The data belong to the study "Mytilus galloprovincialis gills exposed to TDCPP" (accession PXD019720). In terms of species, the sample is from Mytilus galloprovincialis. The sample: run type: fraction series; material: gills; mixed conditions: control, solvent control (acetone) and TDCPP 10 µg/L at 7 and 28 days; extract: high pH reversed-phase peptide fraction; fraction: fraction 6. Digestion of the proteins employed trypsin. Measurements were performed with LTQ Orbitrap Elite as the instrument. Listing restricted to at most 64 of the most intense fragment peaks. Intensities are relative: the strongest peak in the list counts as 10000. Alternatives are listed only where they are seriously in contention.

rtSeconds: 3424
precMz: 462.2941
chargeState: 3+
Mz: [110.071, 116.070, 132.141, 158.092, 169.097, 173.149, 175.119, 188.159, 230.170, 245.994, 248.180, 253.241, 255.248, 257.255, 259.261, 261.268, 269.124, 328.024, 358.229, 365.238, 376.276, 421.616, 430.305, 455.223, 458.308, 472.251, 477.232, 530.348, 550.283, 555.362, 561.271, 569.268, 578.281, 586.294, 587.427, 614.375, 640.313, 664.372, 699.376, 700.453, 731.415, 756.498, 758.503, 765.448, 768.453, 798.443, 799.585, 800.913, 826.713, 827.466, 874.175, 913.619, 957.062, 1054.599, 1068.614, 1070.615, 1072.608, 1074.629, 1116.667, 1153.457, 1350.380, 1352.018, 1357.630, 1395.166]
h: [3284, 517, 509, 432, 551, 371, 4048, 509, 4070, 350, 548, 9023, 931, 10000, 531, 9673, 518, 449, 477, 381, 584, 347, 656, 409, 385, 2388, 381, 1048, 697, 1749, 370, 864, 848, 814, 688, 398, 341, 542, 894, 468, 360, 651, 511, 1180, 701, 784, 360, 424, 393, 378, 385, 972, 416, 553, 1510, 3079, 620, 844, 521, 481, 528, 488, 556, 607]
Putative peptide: (+229.16)-K(+229.16)VLNPAER (high)
Chemical formula: C56[13C]8H111N15[15N]2O16
Theoretical neutral mass: 1383.8604 Da
Error: +0.1 ppm
Intensity explained: 21%
Bond coverage: 5 of 7
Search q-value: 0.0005
From protein: Catalase (MGAL_10B010952, A0A8B6BJ32)
Residues: 445-452
Precursor neutral mass: 1383.860 Da
Stretches of unproven order: P5-E7
Annotation: 175.119 y1, 472.251 y4, 586.294 y5, 699.376 y6, 798.443 y7, 587.427 b1, 799.585 b3, 913.619 b4, 158.092 y1-NH3, 455.223 y4-NH3, 569.268 y5-NH3, 230.170 cleaved tag